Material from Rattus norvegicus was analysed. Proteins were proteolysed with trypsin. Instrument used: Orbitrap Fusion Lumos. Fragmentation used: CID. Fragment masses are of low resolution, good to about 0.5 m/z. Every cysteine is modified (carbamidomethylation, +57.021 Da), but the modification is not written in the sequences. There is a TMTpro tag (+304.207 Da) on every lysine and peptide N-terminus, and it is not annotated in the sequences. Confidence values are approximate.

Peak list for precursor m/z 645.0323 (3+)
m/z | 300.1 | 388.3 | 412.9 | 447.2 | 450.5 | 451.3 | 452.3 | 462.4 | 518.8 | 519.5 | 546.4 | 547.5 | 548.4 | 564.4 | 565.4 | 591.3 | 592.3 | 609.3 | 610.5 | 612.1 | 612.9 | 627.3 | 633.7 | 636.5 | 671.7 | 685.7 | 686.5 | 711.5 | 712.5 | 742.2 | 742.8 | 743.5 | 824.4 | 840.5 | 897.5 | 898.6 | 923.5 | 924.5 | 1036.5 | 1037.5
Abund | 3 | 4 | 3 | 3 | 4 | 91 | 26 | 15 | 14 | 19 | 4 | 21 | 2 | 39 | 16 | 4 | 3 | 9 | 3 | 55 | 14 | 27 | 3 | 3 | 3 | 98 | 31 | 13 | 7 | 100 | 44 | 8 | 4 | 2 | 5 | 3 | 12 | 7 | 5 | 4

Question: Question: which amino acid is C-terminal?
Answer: K = lysine.

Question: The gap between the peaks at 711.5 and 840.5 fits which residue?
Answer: The gap equals 129.0 and corresponds to glutamate (E), which has a residue mass of 129.0.

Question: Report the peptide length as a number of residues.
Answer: Peptide length = 11 residues.

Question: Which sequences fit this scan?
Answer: {"MCEVVLGEFLK": "confident"}

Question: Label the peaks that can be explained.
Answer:
* 742.2 = b10²⁺
* 685.7 = b9²⁺
* 451.3 = y1
* 612.1 = b8²⁺
* 564.4 = y2
* 452.3 = y1 isotope
* 547.5 = b7²⁺
* 565.4 = y2 isotope
* 462.4 = b5²⁺
* 518.8 = b6²⁺
* 711.5 = y3
* 923.5 = b5
* 924.5 = b5 isotope
* 712.5 = y3 isotope
* 897.5 = y5
* 1036.5 = b6
* 824.4 = b4
* 1037.5 = b6 isotope
* 898.6 = y5 isotope
* 840.5 = y4

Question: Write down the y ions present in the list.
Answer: y1, y2, y3, y4 and y5.